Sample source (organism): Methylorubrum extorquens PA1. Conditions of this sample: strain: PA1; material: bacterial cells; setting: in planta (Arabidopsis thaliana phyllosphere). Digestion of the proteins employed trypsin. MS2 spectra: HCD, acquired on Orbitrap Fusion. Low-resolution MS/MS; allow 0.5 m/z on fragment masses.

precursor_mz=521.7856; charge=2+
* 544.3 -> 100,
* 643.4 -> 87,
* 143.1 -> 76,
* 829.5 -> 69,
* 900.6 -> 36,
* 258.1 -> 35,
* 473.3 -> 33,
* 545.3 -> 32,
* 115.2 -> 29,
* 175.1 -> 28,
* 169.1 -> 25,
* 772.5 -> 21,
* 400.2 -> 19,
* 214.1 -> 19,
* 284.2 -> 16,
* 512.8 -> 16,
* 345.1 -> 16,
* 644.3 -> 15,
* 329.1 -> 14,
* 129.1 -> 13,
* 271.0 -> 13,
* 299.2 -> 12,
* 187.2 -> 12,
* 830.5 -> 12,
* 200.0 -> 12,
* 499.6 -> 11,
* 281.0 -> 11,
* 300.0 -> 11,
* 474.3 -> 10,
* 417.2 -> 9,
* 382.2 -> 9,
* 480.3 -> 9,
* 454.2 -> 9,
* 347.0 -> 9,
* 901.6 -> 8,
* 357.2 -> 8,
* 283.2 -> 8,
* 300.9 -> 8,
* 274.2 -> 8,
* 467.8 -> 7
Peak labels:
175.1 y1 +R
274.2 y2 +V
345.1 y3 +A
473.3 y4 +Q
544.3 y5 +A
643.4 y6 +V
772.5 y7 +E
829.5 y8 +G
900.6 y9 +A
143.1 b2 +AA
214.1 b3 +A
271.0 b4 +G
400.2 b5 +E
382.2 b5-18
115.2 a2
512.8 prec-18^2+
474.3 y4 isotope
545.3 y5 isotope
644.3 y6 isotope
830.5 y8 isotope
901.6 y9 isotope
Leading candidate: AAAGEVAQAVR, near certain
Modified residues: none; Precursor mass error: -0.1 ppm; Share of listed intensity explained: 73%; Backbone bonds with an ion: 9 of 10; Residues whose order the peaks leave open: none